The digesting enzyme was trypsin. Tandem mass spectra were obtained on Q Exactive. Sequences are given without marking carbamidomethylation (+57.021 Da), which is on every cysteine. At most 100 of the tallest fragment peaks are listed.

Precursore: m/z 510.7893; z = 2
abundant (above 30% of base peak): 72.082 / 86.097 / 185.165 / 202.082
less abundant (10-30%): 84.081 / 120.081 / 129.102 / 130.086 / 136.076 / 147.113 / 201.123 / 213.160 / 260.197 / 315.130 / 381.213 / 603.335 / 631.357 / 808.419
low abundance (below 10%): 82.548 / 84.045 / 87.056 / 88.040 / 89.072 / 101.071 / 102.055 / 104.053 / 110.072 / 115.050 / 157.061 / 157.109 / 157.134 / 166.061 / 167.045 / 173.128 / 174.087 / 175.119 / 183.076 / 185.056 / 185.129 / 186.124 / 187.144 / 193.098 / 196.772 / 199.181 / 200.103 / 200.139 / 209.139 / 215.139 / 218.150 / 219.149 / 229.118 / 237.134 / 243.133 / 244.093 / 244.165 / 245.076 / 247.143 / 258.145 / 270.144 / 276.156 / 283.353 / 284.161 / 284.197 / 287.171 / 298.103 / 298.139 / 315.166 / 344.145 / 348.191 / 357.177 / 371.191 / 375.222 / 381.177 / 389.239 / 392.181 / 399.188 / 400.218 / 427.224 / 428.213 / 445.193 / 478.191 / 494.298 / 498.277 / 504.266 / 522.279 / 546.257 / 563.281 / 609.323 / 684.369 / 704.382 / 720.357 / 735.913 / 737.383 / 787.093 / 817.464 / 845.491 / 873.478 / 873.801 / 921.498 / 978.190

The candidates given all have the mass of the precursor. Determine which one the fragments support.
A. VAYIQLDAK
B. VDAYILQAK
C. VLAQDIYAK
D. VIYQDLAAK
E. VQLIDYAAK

Option C. A count of matched b and y ions gives 3 for A, 3 for B, 10 for C, 5 for D and 3 for E.

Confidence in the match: high
Identified fragments:
147.113 y1
218.150 y2
381.213 y3
494.298 y4
609.323 y5
737.383 y6
808.419 y7
921.498 y8
213.160 b2
284.197 b3
129.102 y1-H2O
130.086 y1-NH3
200.139 y2-H2O
201.123 y2-NH3
720.357 y6-NH3
185.165 a2
157.134 internal-LA-CO
185.129 internal-LA
200.103 internal-AQ
229.118 internal-DI
244.093 internal-QD
315.130 internal-AQD
348.191 internal-IYA
357.177 internal-QDI
392.181 internal-DIY
428.213 internal-LAQD
72.082 V immonium
84.045 Q-NH3 immonium
84.081 K-NH3 immonium
86.097 L/I immonium
88.040 D immonium
101.071 Q immonium
136.076 Y immonium